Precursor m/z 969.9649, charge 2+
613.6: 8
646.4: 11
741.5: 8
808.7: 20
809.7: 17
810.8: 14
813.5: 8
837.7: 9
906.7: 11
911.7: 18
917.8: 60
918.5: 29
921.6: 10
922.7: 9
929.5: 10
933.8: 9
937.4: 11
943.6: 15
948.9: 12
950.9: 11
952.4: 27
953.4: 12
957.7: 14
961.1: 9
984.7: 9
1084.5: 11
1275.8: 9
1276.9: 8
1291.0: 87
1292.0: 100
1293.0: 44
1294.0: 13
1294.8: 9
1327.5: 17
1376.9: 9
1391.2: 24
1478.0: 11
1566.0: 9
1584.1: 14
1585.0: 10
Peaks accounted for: 613.6 [y6], 646.4 [b6-H2O], 741.5 [y7], 917.8 [y16-H2O^2], 937.4 [b8-H2O], 961.1 [precursor-H2O^2], 984.7 [y9], 1275.8 [y11], 1276.9 [y11 isotope]
First choice: SQVFTTYQDQQSAVSIH (confidence 0.90)
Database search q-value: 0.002
Precursor neutral mass: 1937.915 Da
Residues the ladder does not order: S1-T6, Y7-Q8, D9-Q10, S12-H17

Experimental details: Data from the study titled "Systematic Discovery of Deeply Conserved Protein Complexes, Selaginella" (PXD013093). The sample material stems from Selaginella moellendorffii. The sample: run type: fraction series; material: green tissue; extract: native protein extract, size exclusion chromatography; fraction: SEC fraction 26. Enzymatic digestion was performed using trypsin. Data were collected on Orbitrap Fusion Lumos. Fragments were measured at unit resolution, so match them within 0.5 m/z.